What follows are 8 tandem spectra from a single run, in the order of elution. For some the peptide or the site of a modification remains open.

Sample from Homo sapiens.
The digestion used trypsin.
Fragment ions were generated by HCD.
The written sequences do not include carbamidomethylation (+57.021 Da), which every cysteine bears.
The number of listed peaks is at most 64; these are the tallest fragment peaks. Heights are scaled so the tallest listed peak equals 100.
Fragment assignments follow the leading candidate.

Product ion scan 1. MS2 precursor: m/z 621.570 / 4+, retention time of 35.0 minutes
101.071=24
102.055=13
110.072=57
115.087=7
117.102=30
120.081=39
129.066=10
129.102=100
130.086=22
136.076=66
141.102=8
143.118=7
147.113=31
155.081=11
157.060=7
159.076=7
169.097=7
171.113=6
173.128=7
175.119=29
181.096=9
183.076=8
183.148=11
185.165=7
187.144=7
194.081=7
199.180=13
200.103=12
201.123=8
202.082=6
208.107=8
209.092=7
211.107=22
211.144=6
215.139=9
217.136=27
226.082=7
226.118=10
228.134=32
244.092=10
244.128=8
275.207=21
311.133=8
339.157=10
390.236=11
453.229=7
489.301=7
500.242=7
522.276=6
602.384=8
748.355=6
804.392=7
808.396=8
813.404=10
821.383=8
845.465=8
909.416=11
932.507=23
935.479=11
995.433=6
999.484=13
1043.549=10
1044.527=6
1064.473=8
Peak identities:
147.113: y1 +K
275.207: y2 +K
390.236: y3 +D
489.301: y4 +V
602.384: y5 +L
845.465: y7 +NE
932.507: y8 +S
228.134: b2 +VQ
129.102: y1-H2O
130.086: y1-NH3
1043.549: y9-NH3
522.276: y9-NH3++
211.107: b2-NH3
101.071: Imm-Q
102.055: Imm-E
110.072: Imm-H
Candidate sequences: {"VQAQENAHGLSSSLQSNELVDKK as its M+1 isotope": 0.90}

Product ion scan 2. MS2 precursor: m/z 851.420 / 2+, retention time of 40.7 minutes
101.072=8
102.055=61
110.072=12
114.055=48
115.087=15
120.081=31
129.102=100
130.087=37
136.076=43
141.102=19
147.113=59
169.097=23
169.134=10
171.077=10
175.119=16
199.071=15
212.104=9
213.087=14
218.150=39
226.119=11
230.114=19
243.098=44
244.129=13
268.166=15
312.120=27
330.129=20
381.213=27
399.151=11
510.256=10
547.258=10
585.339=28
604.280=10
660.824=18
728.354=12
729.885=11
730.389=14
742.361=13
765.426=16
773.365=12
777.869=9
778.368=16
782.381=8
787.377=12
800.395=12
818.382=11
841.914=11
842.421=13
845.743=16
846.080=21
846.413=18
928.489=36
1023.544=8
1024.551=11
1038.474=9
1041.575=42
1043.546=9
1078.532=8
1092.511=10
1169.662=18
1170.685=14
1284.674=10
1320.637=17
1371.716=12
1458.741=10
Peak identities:
147.113: y1 +K
218.150: y2 +A
381.213: y3 +Y
510.256: y4 +E
765.426: y6 +RV
928.489: y7 +Y
1041.575: y8 +L
1169.662: y9 +K
585.339: y9++
1371.716: y11 +SD
1458.741: y12 +S
729.885: y12++
778.368: b13++
129.102: y1-H2O
130.087: y1-NH3
1024.551: y8-NH3
842.421: p-H2O++
102.055: Imm-E
136.076: Imm-Y
730.389: y12++ isotope
Candidate sequences: {"[Carbamyl]-AESSDKLYRVEYAK": 0.90}

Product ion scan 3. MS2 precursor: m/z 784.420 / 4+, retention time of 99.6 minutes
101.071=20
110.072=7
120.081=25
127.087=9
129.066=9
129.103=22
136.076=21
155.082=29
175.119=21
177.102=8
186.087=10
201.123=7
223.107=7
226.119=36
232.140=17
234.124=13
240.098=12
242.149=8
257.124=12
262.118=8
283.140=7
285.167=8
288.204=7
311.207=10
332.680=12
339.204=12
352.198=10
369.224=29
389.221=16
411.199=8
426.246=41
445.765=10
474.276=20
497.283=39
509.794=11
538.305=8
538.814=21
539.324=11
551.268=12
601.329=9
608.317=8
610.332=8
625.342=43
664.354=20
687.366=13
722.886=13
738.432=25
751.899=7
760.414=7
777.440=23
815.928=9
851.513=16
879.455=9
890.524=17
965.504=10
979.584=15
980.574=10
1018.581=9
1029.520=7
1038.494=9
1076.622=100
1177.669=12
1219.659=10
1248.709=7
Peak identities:
175.119: y1 +R
369.224: y3 +PP
426.246: y4 +G
497.283: y5 +A
625.342: y6 +Q
738.432: y7 +L
851.513: y8 +L
1076.622: y11 +PGA
538.814: y11++
1177.669: y12 +T
1248.709: y13 +A
285.167: b2 +QR
551.268: b4 +HE
664.354: b5 +L
332.680: b5++
777.440: b6 +L
389.221: b6++
890.524: b7 +L
445.765: b7++
474.276: b8++ +G
1018.581: b9 +A
509.794: b9++
538.305: b10++ +G
1219.659: b12 +SG
610.332: b12++
687.366: b14++ +PG
722.886: b15++ +A
879.455: b18++ +GQQ
1029.520: b21++ +QAT
352.198: y3-NH3
608.317: y6-NH3
760.414: b6-NH3
601.329: b12-H2O++
101.071: a1
127.087: int GP-CO
129.066: int GA
155.082: int GP
186.087: int GQ
226.119: int PGA
242.149: int LQ
257.124: int QQ
283.140: int GPGA
339.204: int PGAL
411.199: int PGAGQ
110.072: Imm-H
Candidate sequences: {"QRHELLLGAGSGPGAGQQQATPGALLQAGPPR as its M+1 isotope": 0.90}

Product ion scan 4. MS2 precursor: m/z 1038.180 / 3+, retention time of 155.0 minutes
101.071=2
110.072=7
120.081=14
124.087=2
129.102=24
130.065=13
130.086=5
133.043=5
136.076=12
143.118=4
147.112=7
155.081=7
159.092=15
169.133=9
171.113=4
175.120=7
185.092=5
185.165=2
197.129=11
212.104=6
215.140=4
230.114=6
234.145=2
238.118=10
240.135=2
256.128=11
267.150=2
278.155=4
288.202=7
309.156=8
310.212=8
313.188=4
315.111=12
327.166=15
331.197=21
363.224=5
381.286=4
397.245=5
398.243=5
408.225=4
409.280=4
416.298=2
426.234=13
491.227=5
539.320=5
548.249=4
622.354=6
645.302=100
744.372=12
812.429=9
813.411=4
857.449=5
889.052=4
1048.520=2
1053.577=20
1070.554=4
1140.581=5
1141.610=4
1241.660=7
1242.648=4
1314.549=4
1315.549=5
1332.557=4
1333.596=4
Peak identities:
147.112: y1 +K
234.145: y2 +S
331.197: y3 +P
491.227: y4 +C
548.249: y5 +G
645.302: y6 +P
744.372: y7 +V
857.449: y8 +L
1053.577: y10 +PV
1241.660: y12 +TS
1332.557: b11
129.102: y1-H2O
130.086: y1-NH3
313.188: y3-H2O
185.092: b3-NH3++
1314.549: b11-H2O
1315.549: b11-NH3
101.071: a1
230.114: a2
143.118: int AV-CO
155.081: int PG
169.133: int PV-CO
171.113: int AV
197.129: int PV
215.140: int LT
238.118: int TPG-H2O
256.128: int TPG
310.212: int PVL
315.111: int PGC
327.166: int PGTA
397.245: int SPVL
409.280: int PVLV
426.234: int PGTAV
539.320: int PGTAVL
133.043: Imm-C(cam)
159.092: Imm-W
Candidate sequences: {"QEKADTQDEWTPGTAVLTSPVLVPGCPSK as its M+1 isotope": 0.90}

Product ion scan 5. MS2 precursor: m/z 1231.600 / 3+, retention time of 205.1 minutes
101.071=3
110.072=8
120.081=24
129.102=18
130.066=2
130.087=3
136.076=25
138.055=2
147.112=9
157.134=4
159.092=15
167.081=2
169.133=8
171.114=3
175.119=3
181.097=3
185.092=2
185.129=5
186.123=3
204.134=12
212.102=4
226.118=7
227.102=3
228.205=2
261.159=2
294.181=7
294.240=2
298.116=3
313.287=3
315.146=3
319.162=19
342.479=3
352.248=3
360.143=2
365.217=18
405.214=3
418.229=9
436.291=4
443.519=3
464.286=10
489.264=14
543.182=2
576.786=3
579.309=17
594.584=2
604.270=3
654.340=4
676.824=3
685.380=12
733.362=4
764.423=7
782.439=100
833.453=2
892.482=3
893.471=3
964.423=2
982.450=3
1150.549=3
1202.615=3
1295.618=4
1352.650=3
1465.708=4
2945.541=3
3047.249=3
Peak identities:
147.112: y1 +K
204.134: y2 +G
319.162: y3 +D
418.229: y4 +V
489.264: y5 +A
685.380: y7 +PV
782.439: y8 +P
1202.615: y11 +EYQ
185.129: b2 +LA
1295.618: b11
1465.708: b13 +LG
733.362: b13++
129.102: y1-H2O
130.087: y1-NH3
186.123: y2-H2O
764.423: y8-H2O
892.482: y9-H2O
893.471: y9-NH3
157.134: a2
171.114: int LG
226.118: int PQ
227.102: int EP
261.159: int LF
294.181: int PPV
315.146: int WQ
365.217: int PPVA
464.286: int PPVAV
579.309: int PPVAVD
101.071: Imm-Q
120.081: Imm-F
136.076: Imm-Y
159.092: Imm-W
Candidate sequences: {"LAEPQLREENDLGLFGYWQTEEYQPPVAVDGK as its M+1 isotope": 0.75, "LAEPQLREENDLGLFGYWQ[Deamidated]TEEYQPPVAVDGK": 0.15}

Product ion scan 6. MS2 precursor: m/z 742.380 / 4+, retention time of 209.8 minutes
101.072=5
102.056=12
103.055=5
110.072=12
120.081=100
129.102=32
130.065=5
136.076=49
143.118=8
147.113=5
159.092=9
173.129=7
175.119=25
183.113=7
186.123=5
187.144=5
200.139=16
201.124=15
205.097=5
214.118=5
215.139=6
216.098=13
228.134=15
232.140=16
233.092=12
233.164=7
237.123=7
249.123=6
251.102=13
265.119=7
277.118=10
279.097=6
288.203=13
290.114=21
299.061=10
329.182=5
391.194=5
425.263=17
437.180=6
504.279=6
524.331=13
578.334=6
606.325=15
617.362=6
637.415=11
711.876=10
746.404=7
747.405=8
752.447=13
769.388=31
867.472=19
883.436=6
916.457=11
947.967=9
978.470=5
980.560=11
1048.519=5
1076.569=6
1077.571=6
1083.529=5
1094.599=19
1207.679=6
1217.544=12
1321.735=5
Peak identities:
175.119: y1 +R
288.203: y2 +I
425.263: y3 +H
524.331: y4 +V
637.415: y5 +I
752.447: y6 +D
867.472: y7 +D
980.560: y8 +L
1094.599: y9 +N
1207.679: y10 +L
1321.735: y11 +N
186.123: b2 +KG
606.325: b6
769.388: b7 +Y
916.457: b8 +F
1217.544: b11 +EGD
1077.571: y9-NH3
578.334: a6
173.129: int SI-CO
183.113: int SI-H2O
187.144: int LT-CO
200.139: int NL-CO
201.124: int SI
215.139: int LT
216.098: int TN
228.134: int NL
249.123: int FE-CO
277.118: int FE
329.182: int LTN
102.056: Imm-E
110.072: Imm-H
120.081: Imm-F
136.076: Imm-Y
Candidate sequences: {"KGYGSIYFEGDVN[Deamidated]LTNLNLDDIVHIR": 0.50, "KGYGSIYFEGDVNLTNLNLDDIVHIR as its M+1 isotope": 0.35, "KGYGSIYFEGDVNLTN[Deamidated]LNLDDIVHIR": 0.10}

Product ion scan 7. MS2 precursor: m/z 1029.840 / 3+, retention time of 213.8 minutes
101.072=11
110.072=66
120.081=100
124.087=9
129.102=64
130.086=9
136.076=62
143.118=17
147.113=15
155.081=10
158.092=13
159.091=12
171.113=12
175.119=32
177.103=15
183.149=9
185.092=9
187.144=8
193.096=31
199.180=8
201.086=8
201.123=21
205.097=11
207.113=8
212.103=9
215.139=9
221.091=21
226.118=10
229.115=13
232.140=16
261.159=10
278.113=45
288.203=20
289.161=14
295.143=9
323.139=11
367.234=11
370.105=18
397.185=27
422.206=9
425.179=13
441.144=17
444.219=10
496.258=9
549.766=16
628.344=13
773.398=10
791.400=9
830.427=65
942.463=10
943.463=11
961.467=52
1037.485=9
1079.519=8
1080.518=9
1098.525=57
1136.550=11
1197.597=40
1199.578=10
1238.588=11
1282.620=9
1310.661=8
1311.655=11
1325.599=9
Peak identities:
175.119: y1 +R
232.140: y2 +G
289.161: y3 +G
773.398: y7
830.427: y8 +G
961.467: y9 +M
1098.525: y10 +H
549.766: y10++
1197.597: y11 +V
1310.661: y12 +I
221.091: b2 +GY
278.113: b3 +G
425.179: b4 +F
158.092: y1-NH3
193.096: a2
397.185: a4
143.118: int LG-CO
171.113: int LG
177.103: int GF-CO
201.086: int AE
205.097: int GF
101.072: Imm-Q
110.072: Imm-H
120.081: Imm-F
136.076: Imm-Y
159.091: Imm-W
1311.655: y12 isotope
Candidate sequences: {"GYGFVSFYNKLDAENAIVHMGGQWLGGR as its M+1 isotope": 0.75, "GYGFVSFYNKLDAEN[Deamidated]AIVHMGGQWLGGR": 0.10, "GYGFVSFYN[Deamidated]KLDAENAIVHMGGQWLGGR": 0.05}

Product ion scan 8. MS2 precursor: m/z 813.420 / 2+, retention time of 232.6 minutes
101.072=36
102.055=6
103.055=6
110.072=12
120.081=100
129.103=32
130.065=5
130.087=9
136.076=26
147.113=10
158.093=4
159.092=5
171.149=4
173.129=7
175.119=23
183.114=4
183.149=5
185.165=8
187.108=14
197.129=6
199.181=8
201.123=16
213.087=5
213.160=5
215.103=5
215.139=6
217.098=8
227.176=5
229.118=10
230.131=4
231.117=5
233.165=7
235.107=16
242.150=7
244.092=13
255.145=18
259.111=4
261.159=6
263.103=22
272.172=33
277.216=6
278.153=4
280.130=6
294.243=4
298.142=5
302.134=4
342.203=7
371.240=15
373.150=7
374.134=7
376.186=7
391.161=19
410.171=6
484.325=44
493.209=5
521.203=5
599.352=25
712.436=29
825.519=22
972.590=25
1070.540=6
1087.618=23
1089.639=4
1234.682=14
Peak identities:
175.119: y1 +R
272.172: y2 +P
371.240: y3 +V
484.325: y4 +I
599.352: y5 +D
712.436: y6 +I
825.519: y7 +L
972.590: y8 +F
1087.618: y9 +D
1234.682: y10 +F
263.103: b2 +FD
391.161: b3 +Q
158.093: y1-NH3
255.145: y2-NH3
373.150: b3-H2O
374.134: b3-NH3
521.203: b4-NH3
235.107: a2
185.165: int IV-CO
197.129: int VP
199.181: int LI-CO
201.123: int ID-CO
213.160: int IV
227.176: int LI
229.118: int ID
233.165: int FL-CO
244.092: int DQ
261.159: int FL
342.203: int LID
376.186: int DFL
410.171: int FDF
101.072: Imm-Q
120.081: Imm-F
Candidate sequences: {"FDQFDFLIDIVPR as its M+1 isotope": 0.90}